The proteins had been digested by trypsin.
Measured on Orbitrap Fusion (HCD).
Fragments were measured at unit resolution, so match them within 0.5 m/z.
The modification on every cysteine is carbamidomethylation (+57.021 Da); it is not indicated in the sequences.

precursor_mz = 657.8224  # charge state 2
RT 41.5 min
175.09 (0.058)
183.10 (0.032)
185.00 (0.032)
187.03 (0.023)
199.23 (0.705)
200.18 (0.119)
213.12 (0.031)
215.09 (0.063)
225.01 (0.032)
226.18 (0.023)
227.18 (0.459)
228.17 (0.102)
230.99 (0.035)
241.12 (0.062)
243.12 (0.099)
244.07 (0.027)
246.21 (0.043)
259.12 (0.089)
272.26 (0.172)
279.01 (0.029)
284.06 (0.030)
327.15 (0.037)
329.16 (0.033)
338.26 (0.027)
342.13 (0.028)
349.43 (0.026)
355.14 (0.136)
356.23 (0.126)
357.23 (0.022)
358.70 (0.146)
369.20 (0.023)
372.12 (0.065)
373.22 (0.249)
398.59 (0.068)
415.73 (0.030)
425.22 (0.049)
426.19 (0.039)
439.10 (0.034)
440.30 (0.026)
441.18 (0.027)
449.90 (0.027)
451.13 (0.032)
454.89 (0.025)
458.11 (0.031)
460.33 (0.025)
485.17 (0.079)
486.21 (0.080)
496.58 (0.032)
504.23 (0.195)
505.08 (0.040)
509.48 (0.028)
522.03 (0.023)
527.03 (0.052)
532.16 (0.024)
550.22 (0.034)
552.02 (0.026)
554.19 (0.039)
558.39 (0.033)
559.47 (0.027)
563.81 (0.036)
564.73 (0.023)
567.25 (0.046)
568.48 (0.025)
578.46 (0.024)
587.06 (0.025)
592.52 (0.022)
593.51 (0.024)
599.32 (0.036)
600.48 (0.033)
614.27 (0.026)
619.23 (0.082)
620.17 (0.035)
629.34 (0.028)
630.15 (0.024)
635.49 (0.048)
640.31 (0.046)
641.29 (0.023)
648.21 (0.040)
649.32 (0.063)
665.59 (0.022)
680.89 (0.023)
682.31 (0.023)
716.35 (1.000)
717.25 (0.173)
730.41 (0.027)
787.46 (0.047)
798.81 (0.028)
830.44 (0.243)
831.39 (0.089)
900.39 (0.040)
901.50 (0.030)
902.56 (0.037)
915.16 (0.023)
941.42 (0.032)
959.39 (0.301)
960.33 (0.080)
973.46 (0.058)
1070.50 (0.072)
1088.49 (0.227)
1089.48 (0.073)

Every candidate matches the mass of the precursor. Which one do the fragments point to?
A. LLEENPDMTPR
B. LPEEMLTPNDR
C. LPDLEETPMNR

Choice A, LLEENPDMTPR. In terms of matched b and y ions, the counts are 15 for A, 2 for B and 4 for C.

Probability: 99%
Peak identities: 175.09 y1 | 199.23 a2 | 227.18 b2 | 272.26 y2 | 338.26 b3-H2O | 355.14 y3-H2O | 358.70 y6++ | 373.22 y3 | 485.17 b4 | 486.21 y4-H2O | 504.23 y4 | 505.08 y4 13C | 599.32 b5 | 619.23 y5 | 620.17 y5 13C | 716.35 y6 | 717.25 y6 13C | 830.44 y7 | 831.39 y7 13C | 941.42 y8-H2O | 959.39 y8 | 960.33 y8 13C | 1070.50 y9-H2O | 1088.49 y9 | 1089.48 y9 13C